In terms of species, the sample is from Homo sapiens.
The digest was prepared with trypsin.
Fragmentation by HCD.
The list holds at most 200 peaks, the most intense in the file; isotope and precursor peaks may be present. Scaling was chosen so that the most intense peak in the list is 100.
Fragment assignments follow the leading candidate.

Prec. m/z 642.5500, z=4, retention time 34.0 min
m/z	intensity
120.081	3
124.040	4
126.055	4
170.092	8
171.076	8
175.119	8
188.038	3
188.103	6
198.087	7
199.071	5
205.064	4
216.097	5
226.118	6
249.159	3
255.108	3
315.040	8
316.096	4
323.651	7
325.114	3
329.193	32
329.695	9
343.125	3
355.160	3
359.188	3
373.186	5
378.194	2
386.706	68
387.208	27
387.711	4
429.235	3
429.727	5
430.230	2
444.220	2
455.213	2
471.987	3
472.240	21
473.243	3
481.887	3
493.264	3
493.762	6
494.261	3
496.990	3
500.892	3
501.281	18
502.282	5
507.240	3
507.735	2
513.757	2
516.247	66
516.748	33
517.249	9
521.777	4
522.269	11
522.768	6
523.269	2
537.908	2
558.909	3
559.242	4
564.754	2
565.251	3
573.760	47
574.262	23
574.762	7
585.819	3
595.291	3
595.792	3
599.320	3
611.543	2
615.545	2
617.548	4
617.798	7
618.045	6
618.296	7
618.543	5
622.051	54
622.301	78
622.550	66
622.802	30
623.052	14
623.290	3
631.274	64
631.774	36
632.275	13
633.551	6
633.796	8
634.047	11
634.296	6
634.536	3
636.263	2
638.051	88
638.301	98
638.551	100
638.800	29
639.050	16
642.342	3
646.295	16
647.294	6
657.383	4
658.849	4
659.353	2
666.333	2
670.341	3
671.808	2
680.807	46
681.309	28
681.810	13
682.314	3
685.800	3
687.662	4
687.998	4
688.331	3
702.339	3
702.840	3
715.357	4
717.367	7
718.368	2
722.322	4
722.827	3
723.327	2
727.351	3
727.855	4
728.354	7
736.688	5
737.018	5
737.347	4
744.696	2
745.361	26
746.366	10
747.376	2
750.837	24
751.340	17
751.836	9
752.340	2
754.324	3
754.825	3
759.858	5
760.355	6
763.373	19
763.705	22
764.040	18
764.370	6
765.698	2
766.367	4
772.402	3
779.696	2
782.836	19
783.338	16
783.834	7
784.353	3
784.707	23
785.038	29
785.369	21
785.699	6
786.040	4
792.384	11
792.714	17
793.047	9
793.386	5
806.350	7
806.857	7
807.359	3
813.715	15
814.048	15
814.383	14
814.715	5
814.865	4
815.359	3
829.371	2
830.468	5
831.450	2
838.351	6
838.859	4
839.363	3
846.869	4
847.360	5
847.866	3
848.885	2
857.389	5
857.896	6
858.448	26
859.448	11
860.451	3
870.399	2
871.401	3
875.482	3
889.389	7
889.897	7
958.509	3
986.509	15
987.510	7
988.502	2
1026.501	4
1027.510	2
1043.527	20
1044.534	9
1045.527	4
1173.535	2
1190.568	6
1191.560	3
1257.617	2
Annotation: 120.081 [immonium F], 175.119 [y1], 188.103 [a2], 198.087 [b2-H2O], 199.071 [b2-NH3], 205.064 [int. GM[+15.9949]], 216.097 [b2], 226.118 [int. PAG], 255.108 [b3-H2O], 323.651 [b6-NH3^2], 329.193 [y6^2], 329.695 [y6^2 M+1], 343.125 [b4-NH3], 373.186 [b7-NH3^2], 378.194 [y7-NH3^2], 386.706 [y7^2], 387.208 [y7^2 M+1], 387.711 [y7^2 M+2], 429.235 [b8-H2O^2], 429.727 [b8-NH3^2], 430.230 [b8-NH3^2 M+1], 444.220 [y8^2], 493.264 [b9-H2O^2], 501.281 [y5], 502.282 [y5 M+1], 507.240 [y10-H2O^2], 507.735 [y10-NH3^2], 516.247 [y10^2], 516.748 [y10^2 M+1], 517.249 [y10^2 M+2], 521.777 [b10-H2O^2], 522.269 [b10-NH3^2], 522.768 [b10-NH3^2 M+1], 523.269 [b10-NH3^2 M+2], 564.754 [y11-H2O^2], 565.251 [y11-NH3^2], 573.760 [y11^2], 574.262 [y11^2 M+1], 574.762 [y11^2 M+2], 595.291 [b11-H2O^2], 595.792 [b11-H2O^2 M+1], 631.274 [y12^2], 631.774 [y12^2 M+1], 632.275 [y12^2 M+2], 638.051 [precursor-H2O^4], 638.301 [precursor-NH3^4], 638.551 [precursor-NH3^4 M+1], 638.800 [precursor-NH3^4 M+2], 639.050 [precursor-NH3^4 M+3], 646.295 [b6-NH3], 647.294 [b6-NH3 M+1], 657.383 [y6], 671.808 [y13-H2O^2], 680.807 [y13^2], 681.309 [y13^2 M+1], 681.810 [y13^2 M+2], 682.314 [y13^2 M+3], 687.662 [y19^3], 687.998 [y19^3 M+1], 688.331 [y19^3 M+2], 702.339 [b13-H2O^2], 702.840 [b13-H2O^2 M+1], 722.322 [y14-CH4SO^2], 722.827 [y14-CH4SO^2 M+1], 723.327 [y14-CH4SO^2 M+2], 736.688 [y20^3], 737.018 [y20^3 M+1], 737.347 [y20^3 M+2], 745.361 [b7-NH3], 746.366 [b7-NH3 M+1], 750.837 [y15-CH4SO^2], 751.340 [y15-CH4SO^2 M+1], 751.836 [y15-CH4SO^2 M+2], 752.340 [y15-CH4SO^2 M+3], 754.324 [y14^2], 754.825 [y14^2 M+1], 759.858 [b14-H2O^2], 760.355 [b14-H2O^2 M+1], 765.698 [y21^3], 772.402 [y7], 782.836 [y15^2], 783.338 [y15^2 M+1], 783.834 [y15^2 M+2], 784.707 [y22^3], 785.038 [y22^3 M+1], 785.369 [y22^3 M+2], 785.699 [y22^3 M+3], 813.715 [y23^3], 814.048 [y23^3 M+1], 814.383 [y23^3 M+2], 814.715 [y23^3 M+3], 814.865 [y16-CH4SO^2], 815.359 [y16-CH4SO^2 M+1], 838.351 [y16-NH3^2], 838.859 [y16-NH3^2 M+1], 839.363 [y16-NH3^2 M+2], 846.869 [y16^2], 858.448 [b8-NH3], 859.448 [b8-NH3 M+1], 860.451 [b8-NH3 M+2], 870.399 [y8-NH3], 889.389 [b17-H2O^2], 889.897 [b17-H2O^2 M+1], 986.509 [b9-NH3], 987.510 [b9-NH3 M+1], 1043.527 [b10-NH3], 1044.534 [b10-NH3 M+1], 1190.568 [b11-NH3]
ID: QSGSFRVLQGM[+15.9949]VDDGSDDRPAGTR
P(correct): 0.99
Modified residues: oxidation on M11 | Elemental formula: C103H167N35O40S | Mass error: -4.7 ppm | Backbone bonds with an ion: 17 of 23 | Protein match: PDZ and LIM domain protein 3 (PDLIM3, Q53GG5) | Position in protein: 249-272 | Organism: Homo sapiens | Order taken from the database: R6-L8, G15-S16, P20-T23